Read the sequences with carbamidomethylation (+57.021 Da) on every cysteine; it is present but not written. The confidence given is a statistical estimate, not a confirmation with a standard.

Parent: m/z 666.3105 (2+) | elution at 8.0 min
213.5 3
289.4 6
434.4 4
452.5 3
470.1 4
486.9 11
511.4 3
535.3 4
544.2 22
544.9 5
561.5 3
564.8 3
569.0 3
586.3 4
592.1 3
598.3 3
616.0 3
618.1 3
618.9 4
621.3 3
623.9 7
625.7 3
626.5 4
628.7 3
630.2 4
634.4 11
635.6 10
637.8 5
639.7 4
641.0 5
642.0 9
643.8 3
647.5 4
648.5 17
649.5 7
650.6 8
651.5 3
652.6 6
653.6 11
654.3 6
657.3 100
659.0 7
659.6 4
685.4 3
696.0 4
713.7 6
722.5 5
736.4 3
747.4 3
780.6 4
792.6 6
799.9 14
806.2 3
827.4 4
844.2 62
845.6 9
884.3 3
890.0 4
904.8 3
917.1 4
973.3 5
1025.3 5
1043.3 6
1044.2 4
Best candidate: EDDKPETVENR (confidence 99%)
Mods: none
Calculated mass: 1330.6001 Da
Cleavages seen: 5 of 10
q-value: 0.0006
Peak assignments:
b4-H2O 470.1
y8++ 486.9
y9++ 544.2
y5 618.1
p-H2O++ 657.3
y7 844.2
b9-H2O 1025.3
b9 1043.3
b9 13C 1044.2

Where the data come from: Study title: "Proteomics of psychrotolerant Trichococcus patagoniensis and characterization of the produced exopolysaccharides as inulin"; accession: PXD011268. The sample originates from Trichococcus patagoniensis. Conditions of this sample: strain: DSM 18806T; material: cells; treatment: growth at 30 °C; extract: French press lysate, in-gel tryptic digest; fraction: gel slice c. Digestion enzyme: trypsin. Mass spectrometer: LTQ Orbitrap. Fragmentation method: CID. The fragment scans are low resolution (about ±0.5 m/z).